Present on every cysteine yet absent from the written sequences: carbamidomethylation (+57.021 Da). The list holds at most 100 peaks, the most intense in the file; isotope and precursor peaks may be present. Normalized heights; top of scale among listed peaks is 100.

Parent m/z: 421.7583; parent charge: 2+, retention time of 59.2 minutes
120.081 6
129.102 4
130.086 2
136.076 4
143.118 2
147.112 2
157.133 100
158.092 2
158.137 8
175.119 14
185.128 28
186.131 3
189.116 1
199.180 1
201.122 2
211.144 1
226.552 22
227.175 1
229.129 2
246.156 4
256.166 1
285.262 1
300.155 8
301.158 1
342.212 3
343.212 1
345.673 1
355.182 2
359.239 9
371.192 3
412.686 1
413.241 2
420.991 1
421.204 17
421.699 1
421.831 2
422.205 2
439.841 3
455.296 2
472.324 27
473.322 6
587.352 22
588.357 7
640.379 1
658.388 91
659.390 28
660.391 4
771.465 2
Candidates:
* AIADILAR [99%]
Modified residues: none
Molecular formula: C37H67N11O11
Mass error: -0.1 ppm
Intensity explained: 82%
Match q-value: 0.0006
Organism: Fervidobacterium changbaicum
Precursor neutral mass: 841.502 Da
Fragment matches:
a2	157.133
y1-NH3	158.092
a2 13C	158.137
y1	175.119
b2	185.128
b2 13C	186.131
internal IL-CO	199.180
internal IL	227.175
y2-NH3	229.129
y2	246.156
b3	256.166
internal IAD	300.155
internal IAD 13C	301.158
y3-NH3	342.212
y3-NH3 13C	343.212
y3	359.239
b4	371.192
p-NH3 2+	413.241
y4-NH3	455.296
y4	472.324
y5	587.352
y5 13C	588.357
y6-H2O	640.379
y6	658.388
y6 13C	659.390
y6 13C2	660.391
y7	771.465

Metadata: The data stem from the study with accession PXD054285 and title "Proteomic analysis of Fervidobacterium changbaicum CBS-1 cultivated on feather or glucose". Organism(s): Fervidobacterium changbaicum. Sample details: strain: CBS-1; genome: CP026721. Proteolysis was carried out with trypsin. Instrument for these spectra: Orbitrap Exploris 480.